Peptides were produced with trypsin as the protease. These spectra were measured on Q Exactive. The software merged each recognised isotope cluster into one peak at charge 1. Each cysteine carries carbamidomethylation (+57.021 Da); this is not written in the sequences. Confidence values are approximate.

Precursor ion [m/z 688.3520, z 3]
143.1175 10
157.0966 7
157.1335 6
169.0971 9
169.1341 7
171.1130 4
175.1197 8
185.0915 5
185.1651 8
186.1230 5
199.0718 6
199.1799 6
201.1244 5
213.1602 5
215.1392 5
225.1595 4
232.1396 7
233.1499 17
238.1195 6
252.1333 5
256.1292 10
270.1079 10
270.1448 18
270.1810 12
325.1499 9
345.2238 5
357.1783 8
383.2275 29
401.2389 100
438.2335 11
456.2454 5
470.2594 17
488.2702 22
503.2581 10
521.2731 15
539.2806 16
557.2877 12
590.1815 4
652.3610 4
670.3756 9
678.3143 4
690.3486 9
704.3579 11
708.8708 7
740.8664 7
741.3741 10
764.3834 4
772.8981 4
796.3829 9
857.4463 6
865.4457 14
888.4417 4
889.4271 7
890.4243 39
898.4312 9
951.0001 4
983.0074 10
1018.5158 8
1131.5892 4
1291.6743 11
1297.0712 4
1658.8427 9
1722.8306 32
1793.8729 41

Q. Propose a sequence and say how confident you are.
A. VGIANQTTM[Oxidation]LKGETEEIGR (99%)

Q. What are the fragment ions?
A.
175.1197: y1
232.1396: y2
345.2238: y3
704.3579: y6
890.4243: y8
1018.5158: y9
1131.5892: y10
690.3486: y12^2+
740.8664: y13^2+
1722.8306: y15
1793.8729: y16
157.0966: b2
270.1810: b3
708.8708: y13-CH4SO^2+
796.3829: y14-NH3^2+
1658.8427: y15-CH4SO
888.4417: y16-H2O^2+
438.2335: b5-NH3
741.3741: y13^2+ isotope

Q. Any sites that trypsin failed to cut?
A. Total missed: 1 (after K11).

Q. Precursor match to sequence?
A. The m/z calculates to 688.3528, so the error is -1.1 ppm.